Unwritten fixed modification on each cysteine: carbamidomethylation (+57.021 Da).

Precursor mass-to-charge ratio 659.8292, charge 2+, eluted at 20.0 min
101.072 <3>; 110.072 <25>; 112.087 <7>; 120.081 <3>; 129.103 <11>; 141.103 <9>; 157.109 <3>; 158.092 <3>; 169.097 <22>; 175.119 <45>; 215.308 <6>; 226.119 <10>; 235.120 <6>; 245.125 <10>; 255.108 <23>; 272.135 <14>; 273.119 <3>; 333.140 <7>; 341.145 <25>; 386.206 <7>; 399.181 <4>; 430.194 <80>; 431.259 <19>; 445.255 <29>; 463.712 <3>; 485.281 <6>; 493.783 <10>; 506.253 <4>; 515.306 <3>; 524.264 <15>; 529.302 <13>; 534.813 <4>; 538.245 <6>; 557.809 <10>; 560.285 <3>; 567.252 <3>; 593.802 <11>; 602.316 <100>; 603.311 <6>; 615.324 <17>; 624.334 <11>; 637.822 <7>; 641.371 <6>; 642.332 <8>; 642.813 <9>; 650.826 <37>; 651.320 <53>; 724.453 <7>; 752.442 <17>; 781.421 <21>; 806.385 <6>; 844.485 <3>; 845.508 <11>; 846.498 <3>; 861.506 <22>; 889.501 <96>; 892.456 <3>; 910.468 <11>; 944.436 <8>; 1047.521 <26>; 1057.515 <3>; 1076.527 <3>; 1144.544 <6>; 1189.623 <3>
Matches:
#1 DRHESATFLSR - 99%
Molecular formula: C55H87N19O19 | Monoisotopic mass: 1317.6426 Da | Mass error: +1.0 ppm | Cleavages seen: 7 of 10 | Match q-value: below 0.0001 | Protein: VOC domain-containing protein (FRAAL2068, Q0RP18) | Protein positions: 14-24 | Species: Frankia alni | Neutral mass: 1317.644 Da
Assigned peaks:
- y10++, 602.316
- precursor-NH3++, 651.320
- y1, 175.119
- precursor-H2O++, 650.826
- y9, 1047.521
- H immonium, 110.072
- b2-NH3, 255.108
- y7, 781.421
- y9++, 524.264
- b2, 272.135
- y8, 910.468
- y10-NH3++, 593.802
- y2-NH3, 245.125
- R-NH3 immonium, 112.087
- b4, 538.245
- b10, 1144.544
- b7++, 399.181
- y1-NH3, 158.092
- F immonium, 120.081
- y1-H2O, 157.109
- b8-H2O++, 463.712
- y8-H2O, 892.456
- b9, 1057.515

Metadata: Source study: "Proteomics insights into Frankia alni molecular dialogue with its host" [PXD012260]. The sample analysed here came from Frankia alni ACN14a. Proteomic profiling of the nitrogen-fixing actinobacterium Frankia alni ACN14a to define proteins involved in its molecular dialogue with its actinorhizal plant host. Proteolytic enzyme: trypsin. The peptides were measured on Q Exactive.